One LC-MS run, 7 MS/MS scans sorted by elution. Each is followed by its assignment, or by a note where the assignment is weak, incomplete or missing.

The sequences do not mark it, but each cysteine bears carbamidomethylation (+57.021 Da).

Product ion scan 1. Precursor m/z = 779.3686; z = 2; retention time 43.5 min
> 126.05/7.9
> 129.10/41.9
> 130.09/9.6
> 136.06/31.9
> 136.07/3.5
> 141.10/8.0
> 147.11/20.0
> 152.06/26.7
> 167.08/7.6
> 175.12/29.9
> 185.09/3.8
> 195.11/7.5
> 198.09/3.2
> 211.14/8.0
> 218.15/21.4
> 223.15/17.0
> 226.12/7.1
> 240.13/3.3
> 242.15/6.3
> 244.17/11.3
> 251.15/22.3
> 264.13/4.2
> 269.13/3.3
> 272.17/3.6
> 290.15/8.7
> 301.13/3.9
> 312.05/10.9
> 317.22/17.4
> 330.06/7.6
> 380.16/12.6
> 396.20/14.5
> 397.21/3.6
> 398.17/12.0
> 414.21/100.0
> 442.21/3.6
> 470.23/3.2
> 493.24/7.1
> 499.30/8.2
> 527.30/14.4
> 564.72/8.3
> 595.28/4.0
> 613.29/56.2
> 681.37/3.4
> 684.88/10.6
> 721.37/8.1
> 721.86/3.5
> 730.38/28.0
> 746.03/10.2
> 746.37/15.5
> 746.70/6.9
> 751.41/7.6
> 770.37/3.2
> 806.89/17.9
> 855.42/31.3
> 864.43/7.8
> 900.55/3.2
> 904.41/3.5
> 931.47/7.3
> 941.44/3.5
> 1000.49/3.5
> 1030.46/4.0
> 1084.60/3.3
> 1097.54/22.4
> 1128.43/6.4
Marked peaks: {"147.11": "y1 +K", "218.15": "y2 +A", "317.22": "y3 +V", "900.55": "y9", "1128.43": "b10", "564.72": "b10(2+)", "129.10": "y1-18", "130.09": "y1-17", "1084.60": "y11-98", "1030.46": "b10-98", "730.38": "parent-98(2+)", "770.37": "parent-18(2+)"}
Sequence: KSCS(ph)DTALNAIVAK - 0.65 or KS(ph)CSDTALNAIVAK - 0.15 or KSCSDT(ph)ALNAIVAK - 0.05
The site of the modification is ambiguous.

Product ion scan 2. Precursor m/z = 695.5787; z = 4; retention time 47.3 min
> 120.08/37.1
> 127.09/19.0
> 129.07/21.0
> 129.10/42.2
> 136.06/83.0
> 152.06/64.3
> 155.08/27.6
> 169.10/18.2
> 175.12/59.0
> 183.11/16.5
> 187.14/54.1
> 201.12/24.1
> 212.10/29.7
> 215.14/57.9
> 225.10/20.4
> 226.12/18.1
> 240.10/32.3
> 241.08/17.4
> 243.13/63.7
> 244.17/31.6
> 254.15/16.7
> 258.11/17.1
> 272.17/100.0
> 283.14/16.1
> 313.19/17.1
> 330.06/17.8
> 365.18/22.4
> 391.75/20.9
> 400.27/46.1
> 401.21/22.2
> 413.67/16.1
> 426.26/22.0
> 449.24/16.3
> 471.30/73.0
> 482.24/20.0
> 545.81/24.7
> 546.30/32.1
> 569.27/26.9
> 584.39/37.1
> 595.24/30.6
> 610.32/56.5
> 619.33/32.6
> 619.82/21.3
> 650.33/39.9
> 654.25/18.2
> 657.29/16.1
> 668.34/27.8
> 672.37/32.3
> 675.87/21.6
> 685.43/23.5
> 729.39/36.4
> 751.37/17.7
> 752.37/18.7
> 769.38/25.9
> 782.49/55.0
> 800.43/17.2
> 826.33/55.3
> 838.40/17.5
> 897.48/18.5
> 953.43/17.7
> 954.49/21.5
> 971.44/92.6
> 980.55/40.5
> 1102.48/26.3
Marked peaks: {"175.12": "y1 +R", "272.17": "y2 +P", "400.27": "y3 +K", "471.30": "y4 +A", "584.39": "y5 +L", "685.43": "y6 +T", "782.49": "y7 +P", "391.75": "y7(2+)", "482.24": "b5", "569.27": "b6 +S", "668.34": "b7 +V", "769.38": "b8 +T", "971.44": "b10 +SD", "1102.48": "b11 +M", "426.26": "y8-98(2+)", "980.55": "y9-98", "619.33": "y11-98(2+)", "675.87": "y12-98(2+)", "650.33": "b7-18", "751.37": "b8-18", "838.40": "b9-18", "953.43": "b10-18", "657.29": "b13-18(2+)", "183.11": "internal IS-18", "187.14": "internal TI-28", "201.12": "internal IS", "215.14": "internal TI", "225.10": "internal SH", "240.10": "internal EQ-18", "243.13": "internal IE", "258.11": "internal EQ"}
Sequence: SGISHSVTSDMQTIEQES(ph)PTLAKPR - 0.99

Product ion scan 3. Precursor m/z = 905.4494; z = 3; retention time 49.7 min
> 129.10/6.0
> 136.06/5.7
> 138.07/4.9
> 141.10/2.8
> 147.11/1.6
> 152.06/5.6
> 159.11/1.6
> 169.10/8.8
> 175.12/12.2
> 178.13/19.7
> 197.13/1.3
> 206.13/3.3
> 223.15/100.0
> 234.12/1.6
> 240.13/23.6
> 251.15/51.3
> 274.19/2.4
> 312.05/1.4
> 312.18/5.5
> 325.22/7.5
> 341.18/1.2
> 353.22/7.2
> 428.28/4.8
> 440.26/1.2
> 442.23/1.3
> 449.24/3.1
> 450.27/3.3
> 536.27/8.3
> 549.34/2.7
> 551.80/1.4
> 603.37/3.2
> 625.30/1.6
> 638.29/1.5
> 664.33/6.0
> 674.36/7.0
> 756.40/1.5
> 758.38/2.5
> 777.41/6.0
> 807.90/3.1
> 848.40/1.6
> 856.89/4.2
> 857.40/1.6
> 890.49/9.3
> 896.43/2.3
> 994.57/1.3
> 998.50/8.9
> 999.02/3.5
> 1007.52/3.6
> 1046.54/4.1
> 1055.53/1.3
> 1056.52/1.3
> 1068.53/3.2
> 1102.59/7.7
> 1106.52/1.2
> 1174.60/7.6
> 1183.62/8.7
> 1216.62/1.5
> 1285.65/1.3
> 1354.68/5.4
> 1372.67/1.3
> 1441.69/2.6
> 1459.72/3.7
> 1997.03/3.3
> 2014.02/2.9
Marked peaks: {"175.12": "y1 +R", "312.18": "y2 +H", "449.24": "y3 +H", "536.27": "y4 +S", "664.33": "y5 +Q", "777.41": "y6 +L", "890.49": "y7 +L", "1102.59": "y9 +PD", "551.80": "y9(2+)", "1216.62": "y10 +N", "251.15": "b2 +HI", "603.37": "b6", "1285.65": "y11-98", "1372.67": "y12-98", "1459.72": "y13-98", "2014.02": "y19-98", "1007.52": "y19-98(2+)", "1183.62": "y23-98(2+)", "223.15": "a2", "141.10": "internal PA-28", "169.10": "internal PA", "197.13": "internal PV", "240.13": "internal PAA", "341.18": "internal PVSG", "353.22": "internal IPAA", "442.23": "internal PVSGT", "450.27": "internal PAALP", "549.34": "internal PAALPV"}
Sequence: HIPAALPVSGTLSSS(ph)NPDLLQSHHR - 0.60 or HIPAALPVSGTLSS(ph)SNPDLLQSHHR - 0.25 or HIPAALPVSGTLS(ph)SSNPDLLQSHHR - 0.10
The site of the modification is ambiguous.

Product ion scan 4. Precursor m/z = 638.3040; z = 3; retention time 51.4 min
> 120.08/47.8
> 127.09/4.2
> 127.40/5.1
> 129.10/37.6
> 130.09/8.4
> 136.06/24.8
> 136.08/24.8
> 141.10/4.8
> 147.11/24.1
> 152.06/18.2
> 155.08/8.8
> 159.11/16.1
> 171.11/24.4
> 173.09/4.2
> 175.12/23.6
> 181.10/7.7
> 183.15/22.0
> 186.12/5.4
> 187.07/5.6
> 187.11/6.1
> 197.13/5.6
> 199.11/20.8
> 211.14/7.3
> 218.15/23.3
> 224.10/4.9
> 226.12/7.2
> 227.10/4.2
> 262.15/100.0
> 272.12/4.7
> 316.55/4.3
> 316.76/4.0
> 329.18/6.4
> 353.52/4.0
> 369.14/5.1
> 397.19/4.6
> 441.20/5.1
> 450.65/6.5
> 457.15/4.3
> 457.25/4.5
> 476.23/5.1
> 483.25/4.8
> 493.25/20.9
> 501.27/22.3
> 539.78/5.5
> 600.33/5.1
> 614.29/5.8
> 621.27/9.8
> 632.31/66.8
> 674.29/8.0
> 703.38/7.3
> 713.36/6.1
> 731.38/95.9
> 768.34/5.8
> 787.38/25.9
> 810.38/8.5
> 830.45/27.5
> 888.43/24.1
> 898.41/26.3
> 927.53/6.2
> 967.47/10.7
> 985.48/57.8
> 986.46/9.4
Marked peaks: {"147.11": "y1 +K", "218.15": "y2 +A", "476.23": "y4 +EE", "186.12": "b2 +KG", "501.27": "b5 +ESV", "632.31": "b6 +M", "731.38": "b7 +V", "830.45": "b8 +V", "129.10": "y1-18", "130.09": "y1-17", "329.18": "y3-18", "674.29": "y6-98", "787.38": "y7-98", "888.43": "y8-98", "985.48": "y9-98", "493.25": "y9-98(2+)", "483.25": "b5-18", "614.29": "b6-18", "713.36": "b7-18", "703.38": "a7", "159.11": "internal SV-28", "171.11": "internal PT-28", "181.10": "internal PT-18", "187.07": "internal GE", "187.11": "internal SV", "197.13": "internal VP", "199.11": "internal PT"}
Sequence: KGESVMVVPTLS(ph)EEEAK - 0.95

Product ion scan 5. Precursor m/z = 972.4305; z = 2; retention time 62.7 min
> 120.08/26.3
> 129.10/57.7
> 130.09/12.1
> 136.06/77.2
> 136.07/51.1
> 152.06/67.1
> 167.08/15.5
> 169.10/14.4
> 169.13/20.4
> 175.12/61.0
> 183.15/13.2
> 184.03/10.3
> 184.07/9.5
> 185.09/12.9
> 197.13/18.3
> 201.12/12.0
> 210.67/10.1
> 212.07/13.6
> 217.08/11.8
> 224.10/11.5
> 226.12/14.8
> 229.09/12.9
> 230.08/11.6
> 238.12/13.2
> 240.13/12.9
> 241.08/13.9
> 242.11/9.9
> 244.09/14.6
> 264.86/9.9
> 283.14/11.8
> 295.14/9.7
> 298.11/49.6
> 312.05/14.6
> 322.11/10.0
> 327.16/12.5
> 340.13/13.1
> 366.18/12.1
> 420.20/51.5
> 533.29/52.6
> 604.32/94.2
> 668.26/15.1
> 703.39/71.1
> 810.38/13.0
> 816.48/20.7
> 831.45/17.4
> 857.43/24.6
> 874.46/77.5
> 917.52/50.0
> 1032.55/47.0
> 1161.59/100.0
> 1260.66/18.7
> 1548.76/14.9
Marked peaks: {"175.12": "y1 +R", "420.20": "y3 +NM", "533.29": "y4 +L", "604.32": "y5 +A", "703.39": "y6 +V", "816.48": "y7 +I", "917.52": "y8 +T", "1032.55": "y9 +D", "1161.59": "y10 +E", "1260.66": "y11 +V", "1548.76": "y14 +SSN", "229.09": "b2 +NN", "212.07": "b2-17", "298.11": "b3-98", "217.08": "internal DT"}
Sequence: NNS(ph)SSNVEDTIVALNMR - 0.85 or NNSSS(ph)NVEDTIVALNMR - 0.05 or NNSS(ph)SNVEDTIVALNMR - 0.05
The site of the modification is ambiguous.

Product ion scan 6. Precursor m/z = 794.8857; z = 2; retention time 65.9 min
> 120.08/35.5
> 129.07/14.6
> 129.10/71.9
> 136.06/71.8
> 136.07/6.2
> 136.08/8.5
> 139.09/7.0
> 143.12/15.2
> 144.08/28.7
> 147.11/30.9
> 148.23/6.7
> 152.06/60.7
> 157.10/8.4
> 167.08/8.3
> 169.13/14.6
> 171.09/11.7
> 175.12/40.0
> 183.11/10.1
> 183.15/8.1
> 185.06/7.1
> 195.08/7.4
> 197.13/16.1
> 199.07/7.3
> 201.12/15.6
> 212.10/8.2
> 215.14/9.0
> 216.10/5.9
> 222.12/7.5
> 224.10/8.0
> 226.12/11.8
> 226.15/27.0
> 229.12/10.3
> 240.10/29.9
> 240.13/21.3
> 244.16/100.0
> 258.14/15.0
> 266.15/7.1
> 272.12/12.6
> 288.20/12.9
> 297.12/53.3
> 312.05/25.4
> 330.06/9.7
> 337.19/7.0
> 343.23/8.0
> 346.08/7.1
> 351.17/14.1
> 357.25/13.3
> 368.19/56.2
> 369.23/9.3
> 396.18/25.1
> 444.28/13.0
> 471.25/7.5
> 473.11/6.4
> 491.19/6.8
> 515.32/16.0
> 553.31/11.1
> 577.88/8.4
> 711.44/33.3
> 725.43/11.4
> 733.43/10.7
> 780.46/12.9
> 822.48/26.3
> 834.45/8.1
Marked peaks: {"147.11": "y1 +K", "244.16": "y2 +P", "357.25": "y3 +L", "444.28": "y4 +S", "515.32": "y5 +A", "711.44": "y7 +PV", "240.10": "b2 +(pyro)-QQ", "297.12": "b3 +G", "396.18": "b4 +V", "129.10": "y1-18", "226.15": "y2-18", "780.46": "y8-98", "212.10": "a2", "368.19": "a4", "240.13": "internal VAS-18", "258.14": "internal VAS", "272.12": "internal GVD"}
Sequence: (pyro)-QQGVDSLS(ph)PVASLPK - 0.95

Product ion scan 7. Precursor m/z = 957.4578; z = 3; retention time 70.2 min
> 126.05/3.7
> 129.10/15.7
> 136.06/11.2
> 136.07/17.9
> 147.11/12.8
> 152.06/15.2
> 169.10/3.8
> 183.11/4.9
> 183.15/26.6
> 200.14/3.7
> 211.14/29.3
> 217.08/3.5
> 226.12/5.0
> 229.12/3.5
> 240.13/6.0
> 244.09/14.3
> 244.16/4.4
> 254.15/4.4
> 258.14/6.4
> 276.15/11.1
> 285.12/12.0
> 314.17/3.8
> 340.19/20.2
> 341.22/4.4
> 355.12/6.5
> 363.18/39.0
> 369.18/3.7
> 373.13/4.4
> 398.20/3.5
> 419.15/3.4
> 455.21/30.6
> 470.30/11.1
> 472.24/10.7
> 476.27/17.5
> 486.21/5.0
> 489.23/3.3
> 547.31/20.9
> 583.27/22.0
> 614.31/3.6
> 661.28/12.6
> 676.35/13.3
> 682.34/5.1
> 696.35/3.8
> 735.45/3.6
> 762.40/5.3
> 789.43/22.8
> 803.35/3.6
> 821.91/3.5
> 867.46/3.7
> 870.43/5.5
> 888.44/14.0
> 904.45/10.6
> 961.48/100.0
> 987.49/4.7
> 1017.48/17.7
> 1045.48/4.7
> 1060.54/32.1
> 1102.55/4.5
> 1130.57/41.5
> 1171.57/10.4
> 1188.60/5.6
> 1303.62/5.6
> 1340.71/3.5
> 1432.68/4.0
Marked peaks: {"147.11": "y1 +K", "276.15": "y2 +E", "363.18": "y3 +S", "476.27": "y4 +L", "547.31": "y5 +A", "676.35": "y6 +E", "789.43": "y7 +L", "904.45": "y8 +D", "961.48": "y9 +G", "1060.54": "y10 +V", "1188.60": "y11 +Q", "1303.62": "y12 +D", "1432.68": "y13 +E", "821.91": "y15(2+) +PL", "129.10": "y1-18", "258.14": "y2-18", "472.24": "y9-18(2+)", "1171.57": "y11-17", "183.11": "b2-98", "254.15": "b3-98", "369.18": "b4-98", "661.28": "b6-98", "888.44": "b8-98", "1017.48": "b9-98", "1130.57": "b10-98", "614.31": "b11-98(2+)", "1340.71": "b12-98", "183.15": "internal LP-28", "211.14": "internal LP", "217.08": "internal SE", "229.12": "internal VE", "244.09": "internal DQ", "314.17": "internal LEA", "340.19": "internal ELP", "355.12": "internal EDQ-18", "373.13": "internal EDQ", "455.21": "internal PLED", "470.30": "internal KVEL", "486.21": "internal LEDQ", "583.27": "internal PLEDQ", "682.34": "internal PLEDQV", "136.07": "imm(Y)"}
Sequence: LS(ph)ADYEKVELPLEDQVGDLEALSEK - 0.99

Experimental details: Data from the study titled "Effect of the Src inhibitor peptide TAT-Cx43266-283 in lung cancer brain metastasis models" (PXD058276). Organism(s): Mus musculus. Proteins were proteolysed with trypsin. Analysis was carried out on Q Exactive.